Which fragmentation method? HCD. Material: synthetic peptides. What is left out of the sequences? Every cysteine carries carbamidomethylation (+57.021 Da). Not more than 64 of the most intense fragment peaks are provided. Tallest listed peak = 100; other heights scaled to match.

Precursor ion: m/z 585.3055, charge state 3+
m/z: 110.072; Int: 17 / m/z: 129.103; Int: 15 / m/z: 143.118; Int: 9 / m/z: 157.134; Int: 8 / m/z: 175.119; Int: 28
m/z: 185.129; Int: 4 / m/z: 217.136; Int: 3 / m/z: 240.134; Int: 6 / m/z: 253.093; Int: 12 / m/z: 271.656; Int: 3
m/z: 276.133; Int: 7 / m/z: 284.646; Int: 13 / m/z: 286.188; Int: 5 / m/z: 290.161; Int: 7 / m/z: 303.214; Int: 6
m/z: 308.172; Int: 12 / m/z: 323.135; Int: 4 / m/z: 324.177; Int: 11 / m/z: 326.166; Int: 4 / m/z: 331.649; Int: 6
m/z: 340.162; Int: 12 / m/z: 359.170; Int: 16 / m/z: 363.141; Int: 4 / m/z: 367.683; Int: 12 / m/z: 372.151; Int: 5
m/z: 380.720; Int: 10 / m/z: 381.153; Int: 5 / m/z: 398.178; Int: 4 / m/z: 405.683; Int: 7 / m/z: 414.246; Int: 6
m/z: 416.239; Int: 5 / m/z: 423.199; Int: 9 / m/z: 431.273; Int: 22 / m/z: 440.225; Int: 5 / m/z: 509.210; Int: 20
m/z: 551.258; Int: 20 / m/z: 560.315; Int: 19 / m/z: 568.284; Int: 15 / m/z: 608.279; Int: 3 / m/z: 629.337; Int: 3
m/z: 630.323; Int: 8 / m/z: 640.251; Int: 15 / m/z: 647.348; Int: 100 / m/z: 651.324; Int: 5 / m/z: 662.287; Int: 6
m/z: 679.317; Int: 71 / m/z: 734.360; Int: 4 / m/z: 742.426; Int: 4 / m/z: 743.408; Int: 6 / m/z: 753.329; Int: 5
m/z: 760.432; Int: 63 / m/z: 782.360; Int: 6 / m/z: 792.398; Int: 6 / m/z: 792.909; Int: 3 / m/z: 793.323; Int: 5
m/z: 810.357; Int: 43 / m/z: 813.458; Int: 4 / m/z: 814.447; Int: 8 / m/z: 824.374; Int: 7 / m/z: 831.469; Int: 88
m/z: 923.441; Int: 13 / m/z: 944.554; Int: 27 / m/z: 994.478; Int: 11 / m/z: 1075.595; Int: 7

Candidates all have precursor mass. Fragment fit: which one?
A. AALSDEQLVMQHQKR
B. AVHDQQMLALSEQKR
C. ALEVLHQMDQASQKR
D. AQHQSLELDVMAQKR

B, AVHDQQMLALSEQKR. Matches (b and y ions) = 3 for A, 23 for B, 4 for C and 3 for D.

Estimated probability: 0.99
Assigned peaks: {"110.07": "imm H", "143.12": "a2+", "157.13": "internal LA-CO", "175.12": "y1+", "185.13": "internal LA", "253.09": "internal HD", "271.66": "y4-H2O++", "276.13": "b5++", "286.19": "y2-NH3+", "290.16": "b3-H2O+", "303.21": "y2+", "308.17": "b3+", "324.18": "y5++", "331.65": "b6-NH3++", "340.16": "b6++", "372.15": "internal DQQ", "380.72": "y6++", "381.15": "internal HDQ", "405.68": "b7++", "414.25": "y3-NH3+", "416.24": "y7++", "423.20": "b4+", "431.27": "y3+", "509.21": "internal HDQQ", "551.26": "b5+", "560.32": "y4+", "629.34": "y5-H2O+", "630.32": "y5-NH3+", "647.35": "y5+", "651.32": "a6+", "662.29": "b6-NH3+", "679.32": "b6+", "742.43": "y6-H2O+", "743.41": "y6-NH3+", "760.43": "y6+", "782.36": "a7+", "792.40": "y13++", "810.36": "b7+", "813.46": "y7-H2O+", "814.45": "y7-NH3+", "831.47": "y7+", "923.44": "b8+", "944.55": "y8+", "994.48": "b9+", "1075.60": "y9+"}